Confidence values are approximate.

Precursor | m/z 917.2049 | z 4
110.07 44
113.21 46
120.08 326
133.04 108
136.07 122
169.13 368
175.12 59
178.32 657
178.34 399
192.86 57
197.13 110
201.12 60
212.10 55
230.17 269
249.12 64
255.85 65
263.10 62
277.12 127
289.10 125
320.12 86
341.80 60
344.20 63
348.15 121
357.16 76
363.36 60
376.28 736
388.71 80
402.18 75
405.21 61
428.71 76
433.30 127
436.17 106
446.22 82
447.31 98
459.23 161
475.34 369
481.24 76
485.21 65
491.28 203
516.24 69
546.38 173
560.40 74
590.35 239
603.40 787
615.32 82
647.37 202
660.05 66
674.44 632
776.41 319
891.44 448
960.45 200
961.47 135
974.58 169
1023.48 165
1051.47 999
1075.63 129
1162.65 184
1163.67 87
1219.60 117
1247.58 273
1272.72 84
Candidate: [+229.1629]-FNVGEDC[+57.0215]PVFDGLFEFC[+57.0215]QLSTGGSVAGAVK[+229.1629]
Certainty: very high
Mods: a TMT 6/10/11-plex tag on the N-terminus, carbamidomethylation on C7, carbamidomethylation on C17 and a TMT 6/10/11-plex tag on K30 | Monoisotopic mass: 3664.7948 Da | Precursor error: -1.2 ppm | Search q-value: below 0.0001 | Measured neutral mass: 3664.790 Da | Order not fixed by the main ion series: F1-N2, P8-V9, F10-L19, G22-V25
Matched peaks:
376.28 y1 +K[+229.1629]
475.34 y2 +V
546.38 y3 +A
603.40 y4 +G
674.44 y5 +A
974.58 y9
1075.63 y10 +T
1162.65 y11 +S
491.28 b2 +[+229.1629]-FN
590.35 b3 +V
647.37 b4 +G
776.41 b5 +E
891.44 b6 +D
1051.47 b7 +C[+57.0215]
1247.58 b9 +PV
1219.60 a9
169.13 int. PV-CO
197.13 int. PV
201.12 int. LS
249.12 int. FE-CO
263.10 int. FD
277.12 int. FE
289.10 int. C[+57.0215]Q
320.12 int. FDG
357.16 int. C[+57.0215]PV
402.18 int. C[+57.0215]QL
436.17 int. FC[+57.0215]Q
459.23 int. PVFD
516.24 int. PVFDG
120.08 imm F
133.04 imm C(cam)
230.17 tag ion

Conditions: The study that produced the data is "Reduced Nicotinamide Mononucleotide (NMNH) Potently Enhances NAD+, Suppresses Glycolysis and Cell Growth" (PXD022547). Taxonomy: Homo sapiens. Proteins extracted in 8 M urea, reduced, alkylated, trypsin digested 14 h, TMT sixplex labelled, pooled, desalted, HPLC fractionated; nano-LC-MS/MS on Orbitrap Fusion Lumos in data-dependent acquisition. Recorded for this sample: material: cultured cells. The proteins underwent trypsin digestion. Instrument: Orbitrap Fusion Lumos; fragmentation: HCD.